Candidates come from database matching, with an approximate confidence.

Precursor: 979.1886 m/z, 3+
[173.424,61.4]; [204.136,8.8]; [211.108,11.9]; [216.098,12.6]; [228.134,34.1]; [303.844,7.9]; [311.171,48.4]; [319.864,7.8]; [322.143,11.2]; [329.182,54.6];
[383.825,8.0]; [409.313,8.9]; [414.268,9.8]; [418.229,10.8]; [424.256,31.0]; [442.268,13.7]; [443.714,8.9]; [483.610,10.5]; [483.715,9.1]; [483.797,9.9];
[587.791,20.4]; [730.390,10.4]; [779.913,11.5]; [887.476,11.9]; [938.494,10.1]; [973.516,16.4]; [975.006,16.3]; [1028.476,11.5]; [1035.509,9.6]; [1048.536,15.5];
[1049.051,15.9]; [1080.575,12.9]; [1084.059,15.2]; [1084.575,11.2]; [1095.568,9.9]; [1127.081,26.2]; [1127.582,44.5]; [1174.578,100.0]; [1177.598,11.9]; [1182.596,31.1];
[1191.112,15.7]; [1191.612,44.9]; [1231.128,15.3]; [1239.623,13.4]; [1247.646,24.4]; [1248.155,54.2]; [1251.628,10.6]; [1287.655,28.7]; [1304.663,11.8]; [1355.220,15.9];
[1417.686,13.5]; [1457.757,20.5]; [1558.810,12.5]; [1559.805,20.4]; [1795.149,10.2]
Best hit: no peptide assigned

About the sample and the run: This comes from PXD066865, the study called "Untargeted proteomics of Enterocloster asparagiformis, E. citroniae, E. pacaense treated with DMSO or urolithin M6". Sample conditions: material: cell lysate; treatment: vehicle (DMSO); time: 4 h. The peptides result from digestion with trypsin. The data come from Orbitrap Fusion.